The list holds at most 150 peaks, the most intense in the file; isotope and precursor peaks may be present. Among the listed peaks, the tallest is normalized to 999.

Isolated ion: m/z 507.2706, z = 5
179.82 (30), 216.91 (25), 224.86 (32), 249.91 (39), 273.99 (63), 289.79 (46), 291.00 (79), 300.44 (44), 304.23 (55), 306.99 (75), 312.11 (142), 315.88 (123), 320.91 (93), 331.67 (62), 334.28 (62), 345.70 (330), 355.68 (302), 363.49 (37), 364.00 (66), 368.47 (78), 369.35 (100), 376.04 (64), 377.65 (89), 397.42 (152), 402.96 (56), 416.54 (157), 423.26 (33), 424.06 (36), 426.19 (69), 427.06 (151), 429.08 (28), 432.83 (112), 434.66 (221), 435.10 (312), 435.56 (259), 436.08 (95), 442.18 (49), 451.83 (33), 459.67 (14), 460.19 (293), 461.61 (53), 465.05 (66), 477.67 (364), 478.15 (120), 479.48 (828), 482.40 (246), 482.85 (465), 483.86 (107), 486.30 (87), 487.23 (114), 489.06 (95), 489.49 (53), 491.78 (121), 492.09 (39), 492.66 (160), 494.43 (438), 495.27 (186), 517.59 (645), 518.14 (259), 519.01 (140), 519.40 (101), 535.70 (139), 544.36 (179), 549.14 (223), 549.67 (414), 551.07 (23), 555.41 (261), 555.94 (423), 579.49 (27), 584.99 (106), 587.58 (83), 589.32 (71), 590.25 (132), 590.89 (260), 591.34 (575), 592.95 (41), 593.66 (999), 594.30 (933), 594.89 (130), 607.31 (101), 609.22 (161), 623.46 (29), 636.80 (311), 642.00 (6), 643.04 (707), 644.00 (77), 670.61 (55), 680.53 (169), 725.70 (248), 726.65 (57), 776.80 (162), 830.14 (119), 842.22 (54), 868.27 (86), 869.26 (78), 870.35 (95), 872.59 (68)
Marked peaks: 355.68 = y(6)^2 | 377.65 = b(7)^2 | 423.26 = b(4) | 435.10 = b(8)^2 | 479.48 = y(12)^3 | 486.30 = y(4) | 491.78 = b(9)^2 | 494.43 = b(5) | 495.27 = b(5) isotope | 517.59 = y(13)^3 | 593.66 = y(15)^3 | 607.31 = b(6) | 623.46 = y(5) | 643.04 = y(16)^3
Proposed peptides:
1. TAHIALM[+15.9949]DIDPTRLEESHIVVR: 99%
Modified residues: oxidation on M7
Molecular formula: C109H182N32O35S
Cleavages seen: 10 of 21
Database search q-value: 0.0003
Protein: Alpha-galactosidase (melA, P06720)
Residues: 33-54
Protein's organism: Escherichia coli
Precursor neutral mass: 2531.317 Da
Stretches of unproven order: T1-I4, P11-E16, I19-R22

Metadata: The specimen is from Escherichia coli. The digesting enzyme was trypsin. Source instrument: LTQ Orbitrap Elite. Fragment masses are of low resolution, good to about 0.5 m/z.